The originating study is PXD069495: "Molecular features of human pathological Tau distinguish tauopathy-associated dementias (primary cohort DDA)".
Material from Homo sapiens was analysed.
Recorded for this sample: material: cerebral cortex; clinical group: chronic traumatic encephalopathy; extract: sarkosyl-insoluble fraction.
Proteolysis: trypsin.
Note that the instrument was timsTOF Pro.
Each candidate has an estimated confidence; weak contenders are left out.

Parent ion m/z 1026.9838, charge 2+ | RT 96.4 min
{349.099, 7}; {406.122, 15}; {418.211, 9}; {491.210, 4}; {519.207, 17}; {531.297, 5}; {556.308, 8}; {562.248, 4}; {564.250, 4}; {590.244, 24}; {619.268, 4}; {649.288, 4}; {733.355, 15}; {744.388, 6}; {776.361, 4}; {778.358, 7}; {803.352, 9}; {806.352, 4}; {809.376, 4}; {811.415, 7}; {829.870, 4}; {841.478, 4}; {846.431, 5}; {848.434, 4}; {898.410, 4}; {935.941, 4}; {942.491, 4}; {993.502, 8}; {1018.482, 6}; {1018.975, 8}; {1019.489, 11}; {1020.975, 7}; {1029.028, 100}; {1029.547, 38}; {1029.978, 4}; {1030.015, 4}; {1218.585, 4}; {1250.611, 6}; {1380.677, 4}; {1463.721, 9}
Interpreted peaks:
m/z 418.21: y3
m/z 531.30: y4
m/z 733.36: y6
m/z 846.43: y7
m/z 993.50: y8
m/z 1250.61: y10
m/z 1463.72: y13
m/z 349.10: b2
m/z 406.12: b3
m/z 519.21: b4
m/z 590.24: b5
m/z 803.35: b8
m/z 491.21: a4
m/z 562.25: a5
m/z 1018.48: parent-NH3(2+)
m/z 1018.98: parent-NH3(2+) M+1
Matches:
- C[+71.0371]C[+71.0371]GLAGGVEQFISDIC[+71.0371]PK (confidence 99%)
Modifications: propionamide on C1, propionamide on C2 and propionamide on C16; Elemental formula: C87H141N23O28S3; Matched intensity: 38%; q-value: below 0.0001; Protein match: CD9 antigen (CD9, P21926); Organism: Homo sapiens; Specificity: one end was not made by the enzyme